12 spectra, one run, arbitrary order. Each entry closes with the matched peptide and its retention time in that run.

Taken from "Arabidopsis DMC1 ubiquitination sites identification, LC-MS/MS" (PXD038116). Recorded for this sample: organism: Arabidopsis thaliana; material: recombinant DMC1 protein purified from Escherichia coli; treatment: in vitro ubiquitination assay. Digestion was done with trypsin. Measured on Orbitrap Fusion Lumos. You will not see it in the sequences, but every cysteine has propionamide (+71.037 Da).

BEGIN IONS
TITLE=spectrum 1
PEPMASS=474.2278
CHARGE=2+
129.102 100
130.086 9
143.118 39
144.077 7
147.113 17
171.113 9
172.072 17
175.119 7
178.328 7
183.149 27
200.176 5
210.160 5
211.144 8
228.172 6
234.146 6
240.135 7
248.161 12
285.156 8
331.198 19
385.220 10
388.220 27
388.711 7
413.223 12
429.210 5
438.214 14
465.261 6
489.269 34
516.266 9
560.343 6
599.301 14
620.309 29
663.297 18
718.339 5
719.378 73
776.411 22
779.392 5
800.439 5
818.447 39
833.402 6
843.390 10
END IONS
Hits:
#1 NGLM(+15.99)MHTK: 0.85
#2 NGLMM(+15.99)HTK: 0.10
The fragments leave the site open.
Labelled peaks (top candidate):
129.102	y1-18
130.086	y1-17
144.077	a2
147.113	y1
172.072	b2
248.161	y2
285.156	b3
385.220	y3
516.266	y4
599.301	y5-64
663.297	y5
833.402	y7
RT (min): 15.0

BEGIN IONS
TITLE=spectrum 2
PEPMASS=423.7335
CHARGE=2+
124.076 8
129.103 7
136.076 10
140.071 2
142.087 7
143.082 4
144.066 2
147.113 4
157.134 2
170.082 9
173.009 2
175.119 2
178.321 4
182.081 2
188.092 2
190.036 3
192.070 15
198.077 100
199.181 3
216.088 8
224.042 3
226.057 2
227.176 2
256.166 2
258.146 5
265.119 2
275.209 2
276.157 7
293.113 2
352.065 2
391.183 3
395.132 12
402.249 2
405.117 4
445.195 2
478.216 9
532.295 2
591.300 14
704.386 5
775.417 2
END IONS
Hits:
#1 AAILSN(+0.98)EK: 0.99
Labelled peaks:
129.103	y1-18
143.082	b2
147.113	y1
256.166	b3
258.146	y2-18
276.157	y2
391.183	y3
478.216	y4
591.300	y5
704.386	y6
775.417	y7
RT (min): 22.6

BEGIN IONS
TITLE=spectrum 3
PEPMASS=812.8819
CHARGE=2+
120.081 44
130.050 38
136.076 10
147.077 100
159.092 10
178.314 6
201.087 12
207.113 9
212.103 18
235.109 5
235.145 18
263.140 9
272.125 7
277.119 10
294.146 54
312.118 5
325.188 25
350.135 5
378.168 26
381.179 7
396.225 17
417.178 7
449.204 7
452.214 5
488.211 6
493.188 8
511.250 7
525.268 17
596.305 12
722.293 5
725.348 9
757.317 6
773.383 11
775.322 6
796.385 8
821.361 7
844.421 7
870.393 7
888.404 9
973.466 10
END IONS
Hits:
#1 VYDAPNLAEAEASFQ: 0.99
Labelled peaks:
120.081	imm(F)
130.050	y1-17
136.076	imm(Y)
147.077	y1
201.087	int(AE)
207.113	int(SF-28)
212.103	int(PN)
235.109	int(SF)
235.145	a2
263.140	b2
272.125	int(AEA)
277.119	y2-17
294.146	y2
325.188	int(PNL)
350.135	int(YDA)
378.168	b3
381.179	y3
396.225	int(APNL)
449.204	b4
452.214	y4
525.268	int(PNLAE)
596.305	int(PNLAEA)
773.383	b7
844.421	b8
973.466	b9
RT (min): 57.5

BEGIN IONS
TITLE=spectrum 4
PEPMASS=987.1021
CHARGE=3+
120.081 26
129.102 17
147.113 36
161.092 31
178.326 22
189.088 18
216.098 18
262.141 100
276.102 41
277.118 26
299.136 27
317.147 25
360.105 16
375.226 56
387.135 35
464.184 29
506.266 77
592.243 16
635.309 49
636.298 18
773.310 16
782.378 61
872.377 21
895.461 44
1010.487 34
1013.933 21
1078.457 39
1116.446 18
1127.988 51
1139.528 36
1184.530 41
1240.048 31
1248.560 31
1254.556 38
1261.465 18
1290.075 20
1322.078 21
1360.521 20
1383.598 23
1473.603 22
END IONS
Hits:
#1 TSQM(+15.99)QLVEREENDEDEDLFEMIDK: 0.99
Labelled peaks:
120.081	imm(F)
129.102	y1-18
147.113	y1
161.092	a2
189.088	b2
216.098	int(SQ)
262.141	y2
276.102	int(QM(+15.99))
277.118	int(FE)
299.136	b3-18
317.147	b3
360.105	int(DED)
375.226	y3
464.184	b4
506.266	y4
592.243	b5
635.309	y5
782.378	y6
895.461	y7
1010.487	y8
1013.933	y16^2
1078.457	y17^2
1127.988	y18^2
1139.528	y9
1184.530	y19^2
1240.048	y20-17^2
1248.560	y20^2
1254.556	y10
1290.075	y21-64^2
1322.078	y21^2
1383.598	y11
RT (min): 57.6

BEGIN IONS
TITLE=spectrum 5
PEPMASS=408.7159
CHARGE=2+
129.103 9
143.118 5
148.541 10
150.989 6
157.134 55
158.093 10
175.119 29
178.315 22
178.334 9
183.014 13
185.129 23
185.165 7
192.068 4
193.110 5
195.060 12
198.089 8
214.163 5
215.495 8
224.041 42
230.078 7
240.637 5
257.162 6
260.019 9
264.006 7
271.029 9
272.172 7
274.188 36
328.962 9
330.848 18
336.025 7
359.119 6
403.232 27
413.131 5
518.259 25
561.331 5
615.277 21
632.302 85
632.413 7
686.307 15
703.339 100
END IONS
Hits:
#1 LANDEVR: 0.85
#2 ALNDEVR: 0.15
More than one sequence is compatible with the scan.
Labelled peaks (top candidate):
157.134	a2
158.093	y1-17
175.119	y1
185.129	b2
230.078	int(ND)
257.162	y2-17
274.188	y2
359.119	int(NDE)
403.232	y3
518.259	y4
615.277	y5-17
632.302	y5
686.307	y6-17
703.339	y6
RT (min): 15.1

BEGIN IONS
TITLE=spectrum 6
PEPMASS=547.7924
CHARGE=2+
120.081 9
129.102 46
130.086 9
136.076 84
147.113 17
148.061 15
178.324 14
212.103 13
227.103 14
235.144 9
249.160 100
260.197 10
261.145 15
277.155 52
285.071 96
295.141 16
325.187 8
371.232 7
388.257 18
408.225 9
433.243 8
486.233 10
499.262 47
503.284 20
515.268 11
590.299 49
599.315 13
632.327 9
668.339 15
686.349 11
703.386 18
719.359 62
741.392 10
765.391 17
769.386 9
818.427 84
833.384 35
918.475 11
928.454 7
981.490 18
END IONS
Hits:
#1 LYVSEN(+0.98)QLK: 0.98
Labelled peaks:
129.102	y1-18
130.086	y1-17
136.076	imm(Y)
147.113	y1
249.160	a2
260.197	y2
277.155	b2
371.232	y3-17
388.257	y3
503.284	y4
632.327	y5
719.359	y6
818.427	y7
981.490	y8
RT (min): 33.4

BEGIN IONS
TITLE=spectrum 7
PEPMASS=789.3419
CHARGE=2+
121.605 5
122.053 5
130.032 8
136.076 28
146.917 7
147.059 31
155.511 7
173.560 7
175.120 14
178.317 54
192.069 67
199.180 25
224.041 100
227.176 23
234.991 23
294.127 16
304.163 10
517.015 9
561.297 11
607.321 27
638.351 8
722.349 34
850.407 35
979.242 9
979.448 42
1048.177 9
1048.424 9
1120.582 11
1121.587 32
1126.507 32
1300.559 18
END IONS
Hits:
#1 GGYCFEQN(+0.98)GVFER: 0.99
Labelled peaks:
136.076	imm(Y)
175.120	y1
304.163	y2
607.321	y5
722.349	y6
850.407	y7
979.448	y8
1126.507	y9
1300.559	y10
RT (min): 46.9

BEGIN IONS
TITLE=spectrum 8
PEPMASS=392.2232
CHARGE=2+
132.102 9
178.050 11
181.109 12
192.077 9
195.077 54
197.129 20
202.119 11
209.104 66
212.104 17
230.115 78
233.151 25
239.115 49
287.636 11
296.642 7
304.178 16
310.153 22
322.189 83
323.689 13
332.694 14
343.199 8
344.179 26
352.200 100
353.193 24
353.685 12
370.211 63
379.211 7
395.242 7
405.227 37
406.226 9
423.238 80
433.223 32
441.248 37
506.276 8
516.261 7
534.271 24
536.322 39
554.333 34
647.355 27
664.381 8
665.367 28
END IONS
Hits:
#1 TQLAHTL: 0.99
Labelled peaks:
132.102	y1
181.109	int(AH-28)
202.119	a2
209.104	int(AH)
212.104	b2-18
230.115	b2
233.151	y2
239.115	int(HT)
310.153	int(AHT)
322.189	int(LAH)
332.694	y6-18^2
343.199	b3
352.200	y3-18
370.211	y3
423.238	y4-18
441.248	y4
534.271	b5-17
536.322	y5-18
554.333	y5
664.381	y6-18
665.367	y6-17
RT (min): 28.0

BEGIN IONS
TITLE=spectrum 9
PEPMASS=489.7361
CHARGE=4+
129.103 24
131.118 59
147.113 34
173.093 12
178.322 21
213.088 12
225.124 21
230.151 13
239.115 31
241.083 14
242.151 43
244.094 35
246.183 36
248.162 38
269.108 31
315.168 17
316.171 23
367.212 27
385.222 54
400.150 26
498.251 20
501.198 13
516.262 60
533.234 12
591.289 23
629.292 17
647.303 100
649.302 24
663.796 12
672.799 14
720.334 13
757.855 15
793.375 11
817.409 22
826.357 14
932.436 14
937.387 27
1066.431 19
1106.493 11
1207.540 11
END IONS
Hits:
#1 LQEAGIHTCN(+0.98)GLMMHTK: 0.99
Labelled peaks:
129.103	y1-18
147.113	y1
225.124	b2-17
230.151	y2-18
239.115	int(HT)
242.151	b2
248.162	y2
269.108	int(MH)
367.212	y3-18
385.222	y3
400.150	int(MMH)
498.251	y4-18
501.198	int(MMHT)
516.262	y4
629.292	y5-18
647.303	y5
663.796	y11-18^2
672.799	y11^2
720.334	y12-18^2
757.855	y13^2
793.375	y14^2
817.409	y7
932.436	y8
1106.493	y9
1207.540	y10
RT (min): 36.9

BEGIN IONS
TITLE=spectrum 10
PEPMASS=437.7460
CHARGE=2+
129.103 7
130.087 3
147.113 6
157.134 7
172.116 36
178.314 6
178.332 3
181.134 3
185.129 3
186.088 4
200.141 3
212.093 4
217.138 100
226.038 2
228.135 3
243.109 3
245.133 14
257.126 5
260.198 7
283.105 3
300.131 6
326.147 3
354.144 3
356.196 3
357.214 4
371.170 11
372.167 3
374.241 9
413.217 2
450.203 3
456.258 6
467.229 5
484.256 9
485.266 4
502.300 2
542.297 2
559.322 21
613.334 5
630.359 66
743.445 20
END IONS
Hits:
#1 MLAGQNLK: 0.99
Labelled peaks:
129.103	y1-18
130.087	y1-17
147.113	y1
157.134	int(LA-28)
185.129	int(LA)
186.088	int(GQ)
200.141	int(NL-28)
217.138	a2
228.135	int(NL)
243.109	int(QN)
245.133	b2
257.126	int(AGQ)
260.198	y2
300.131	int(GQN)
356.196	int(QNL)
357.214	y3-17
371.170	int(AGQN)
374.241	y3
413.217	int(GQNL)
502.300	y4
542.297	y5-17
559.322	y5
613.334	y6-17
630.359	y6
743.445	y7
RT (min): 25.5

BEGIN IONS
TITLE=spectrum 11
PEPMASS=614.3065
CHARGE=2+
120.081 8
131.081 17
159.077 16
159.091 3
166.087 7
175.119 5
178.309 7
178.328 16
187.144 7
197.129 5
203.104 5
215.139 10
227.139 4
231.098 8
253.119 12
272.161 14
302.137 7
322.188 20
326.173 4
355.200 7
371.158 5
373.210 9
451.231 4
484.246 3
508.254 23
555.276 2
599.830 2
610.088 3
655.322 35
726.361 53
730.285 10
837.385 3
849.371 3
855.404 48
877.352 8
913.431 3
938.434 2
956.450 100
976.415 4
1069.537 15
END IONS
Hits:
#1 SAITEAFGEFR: 0.99
Labelled peaks:
120.081	imm(F)
131.081	a2
159.077	b2
175.119	y1
187.144	int(IT-28)
197.129	int(IT-18)
203.104	int(TE-28)
215.139	int(IT)
231.098	int(TE)
272.161	b3
302.137	int(TEA)
322.188	y2
355.200	b4-18
373.210	b4
451.231	y3
484.246	b5-18
508.254	y4
555.276	b6-18
655.322	y5
726.361	y6
837.385	y7-18
855.404	y7
938.434	y8-18
956.450	y8
1069.537	y9
RT (min): 55.1

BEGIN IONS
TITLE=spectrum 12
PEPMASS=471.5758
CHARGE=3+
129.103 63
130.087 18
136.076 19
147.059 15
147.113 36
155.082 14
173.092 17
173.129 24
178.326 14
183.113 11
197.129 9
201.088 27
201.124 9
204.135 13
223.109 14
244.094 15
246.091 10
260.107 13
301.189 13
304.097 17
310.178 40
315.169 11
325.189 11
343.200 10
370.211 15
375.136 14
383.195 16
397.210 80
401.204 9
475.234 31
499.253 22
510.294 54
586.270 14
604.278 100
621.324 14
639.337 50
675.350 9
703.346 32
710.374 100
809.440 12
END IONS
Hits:
#1 KTACEVAEISYK: 0.99
Labelled peaks:
129.103	y1-18
130.087	y1-17
136.076	imm(Y)
147.113	y1
155.082	int(TA-18)
173.092	int(TA)
173.129	int(IS-28)
183.113	int(IS-18)
201.088	int(AE)
201.124	int(IS)
246.091	int(AC)
301.189	b3
304.097	int(CE)
310.178	y2
375.136	int(ACE)
397.210	y3
401.204	int(AEIS)
475.234	b4
510.294	y4
586.270	b5-18
604.278	b5
621.324	y5-18
639.337	y5
675.350	a6
703.346	b6
710.374	y6
809.440	y7
RT (min): 30.5